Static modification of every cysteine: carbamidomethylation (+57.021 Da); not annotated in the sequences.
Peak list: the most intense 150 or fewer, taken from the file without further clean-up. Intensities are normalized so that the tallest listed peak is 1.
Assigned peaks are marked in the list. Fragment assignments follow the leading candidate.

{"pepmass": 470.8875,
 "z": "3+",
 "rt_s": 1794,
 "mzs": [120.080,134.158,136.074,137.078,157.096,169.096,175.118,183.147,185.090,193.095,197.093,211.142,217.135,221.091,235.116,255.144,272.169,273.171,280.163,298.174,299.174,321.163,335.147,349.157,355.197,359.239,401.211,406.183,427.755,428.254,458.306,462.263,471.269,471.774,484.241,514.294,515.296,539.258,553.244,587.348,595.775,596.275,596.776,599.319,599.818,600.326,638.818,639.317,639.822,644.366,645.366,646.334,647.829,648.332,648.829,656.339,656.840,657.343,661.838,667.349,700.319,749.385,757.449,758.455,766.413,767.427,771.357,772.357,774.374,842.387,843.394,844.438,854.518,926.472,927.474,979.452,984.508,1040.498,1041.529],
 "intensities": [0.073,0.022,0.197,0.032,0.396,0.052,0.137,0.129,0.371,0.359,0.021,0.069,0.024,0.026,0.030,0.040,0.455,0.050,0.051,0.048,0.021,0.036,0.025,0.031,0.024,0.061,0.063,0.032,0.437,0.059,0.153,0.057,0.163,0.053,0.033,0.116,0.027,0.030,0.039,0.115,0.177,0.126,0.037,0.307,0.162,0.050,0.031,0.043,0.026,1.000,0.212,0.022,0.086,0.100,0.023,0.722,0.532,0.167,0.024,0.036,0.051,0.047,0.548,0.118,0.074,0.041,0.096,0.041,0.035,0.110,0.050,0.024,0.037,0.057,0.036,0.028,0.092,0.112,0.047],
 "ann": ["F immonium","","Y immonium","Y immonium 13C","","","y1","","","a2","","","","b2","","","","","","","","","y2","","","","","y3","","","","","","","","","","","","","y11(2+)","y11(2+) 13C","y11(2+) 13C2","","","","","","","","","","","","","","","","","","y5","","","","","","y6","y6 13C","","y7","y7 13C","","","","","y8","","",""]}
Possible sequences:
1. GYGGPHAAFFACR | 85%
Modifications: only the fixed ones; Molecular formula: C64H87N19O16S; Theoretical neutral mass: 1409.6299 Da; Precursor mass error: +7.6 ppm; Explained intensity: 17%; Bonds covered: 8 of 12; Termini: one end was not made by the enzyme; Residues the ladder does not order: G1-Y2, G3-P5

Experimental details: Cleaved with trypsin. Acquired on Orbitrap Exploris 480 with HCD.